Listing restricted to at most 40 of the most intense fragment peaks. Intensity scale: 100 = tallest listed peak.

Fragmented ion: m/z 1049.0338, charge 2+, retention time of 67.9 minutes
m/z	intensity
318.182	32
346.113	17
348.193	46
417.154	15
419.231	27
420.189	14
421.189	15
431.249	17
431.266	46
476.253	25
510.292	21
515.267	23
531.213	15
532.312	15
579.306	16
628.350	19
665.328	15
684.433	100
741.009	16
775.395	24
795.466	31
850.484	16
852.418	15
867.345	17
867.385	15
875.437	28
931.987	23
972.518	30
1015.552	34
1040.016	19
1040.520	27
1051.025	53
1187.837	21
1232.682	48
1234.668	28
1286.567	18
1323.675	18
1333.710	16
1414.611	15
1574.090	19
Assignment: SFIAGGC(cam)ATFLC(cam)QPLDVLK, 90%
PTMs: carbamidomethylation on C7 and carbamidomethylation on C12
Elemental formula: C94H149N23O27S2
Calculated monoisotopic mass: 2096.0435 Da
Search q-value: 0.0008
From protein: Mitochondrial dicarboxylate carrier (SLC25A10, Q9UBX3)
Protein positions: 206-224
Species: Homo sapiens
Observed mass: 2096.053 Da
Cleavage: one end was not made by the enzyme
Residues whose order the peaks leave open: S1-F2, G6-A8, F10-L11, C12-Q13, P14-K19
Annotation:
m/z 684.43: y6
m/z 972.52: y8 +C(cam)Q
m/z 1232.68: y10 +FL
m/z 1333.71: y11 +T
m/z 875.44: y16^2
m/z 931.99: y17^2 +I
m/z 348.19: b3 +SFI
m/z 419.23: b4 +A
m/z 476.25: b5 +G
m/z 795.47: y7-17
m/z 515.27: b6-18
m/z 1040.02: p-18^2
m/z 1040.52: p-17^2

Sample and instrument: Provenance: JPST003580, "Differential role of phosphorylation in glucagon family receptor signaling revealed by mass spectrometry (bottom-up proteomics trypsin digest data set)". The sample was sourced from Homo sapiens. Experimental condition: strain: FreeStyle 293-F; material: cells; treatment: vehicle (DMSO); time: 10 min. Protease for the digest: trypsin.